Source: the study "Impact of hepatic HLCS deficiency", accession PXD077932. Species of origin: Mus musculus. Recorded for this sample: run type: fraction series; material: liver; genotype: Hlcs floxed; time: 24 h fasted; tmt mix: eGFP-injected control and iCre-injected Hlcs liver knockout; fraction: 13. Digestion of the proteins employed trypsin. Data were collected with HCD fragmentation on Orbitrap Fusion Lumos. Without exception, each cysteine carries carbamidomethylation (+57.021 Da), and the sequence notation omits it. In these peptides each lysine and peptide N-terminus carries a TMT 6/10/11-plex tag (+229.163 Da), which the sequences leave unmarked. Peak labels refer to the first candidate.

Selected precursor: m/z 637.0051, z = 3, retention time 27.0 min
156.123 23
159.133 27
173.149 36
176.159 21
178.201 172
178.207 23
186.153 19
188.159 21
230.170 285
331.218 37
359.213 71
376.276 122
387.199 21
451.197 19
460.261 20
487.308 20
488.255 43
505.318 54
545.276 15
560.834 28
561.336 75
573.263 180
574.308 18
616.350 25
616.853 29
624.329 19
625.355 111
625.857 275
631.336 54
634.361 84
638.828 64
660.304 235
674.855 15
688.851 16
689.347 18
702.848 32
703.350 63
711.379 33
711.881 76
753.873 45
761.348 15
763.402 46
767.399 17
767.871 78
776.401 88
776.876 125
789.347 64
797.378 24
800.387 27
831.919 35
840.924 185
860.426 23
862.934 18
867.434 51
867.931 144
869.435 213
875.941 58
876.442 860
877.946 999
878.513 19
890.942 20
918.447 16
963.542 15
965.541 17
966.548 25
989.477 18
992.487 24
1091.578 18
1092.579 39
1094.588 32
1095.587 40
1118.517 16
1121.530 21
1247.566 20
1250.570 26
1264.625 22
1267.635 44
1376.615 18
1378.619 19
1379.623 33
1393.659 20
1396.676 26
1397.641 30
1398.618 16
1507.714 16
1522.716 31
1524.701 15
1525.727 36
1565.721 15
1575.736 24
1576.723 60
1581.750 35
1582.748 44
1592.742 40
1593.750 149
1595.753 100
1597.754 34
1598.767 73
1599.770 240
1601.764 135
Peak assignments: 376.276 y1 +K, 505.318 y2 +E, 634.361 y3 +E, 763.402 y4 +E, 560.834 y5++ +K, 625.355 y6++ +E, 711.379 y8++ +GD, 359.213 b1 +E, 488.255 b2 +E, 545.276 b3 +G, 660.304 b4 +D, 789.347 b5 +E, 702.848 b8++ +KEE, 487.308 y2-H2O, 616.350 y3-H2O, 331.218 a1, 460.261 a2, 761.348 a5, 230.170 cleaved tag
Likeliest peptide: EEGDEKEEEK
Posterior probability: 0.99
Modified residues: only the fixed ones
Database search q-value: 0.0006
Protein: High mobility group nucleosome-binding domain-containing protein 5 (Hmgn5, Q9JL35)
Protein positions: 190-199
Species: Mus musculus
Stretches of unproven order: none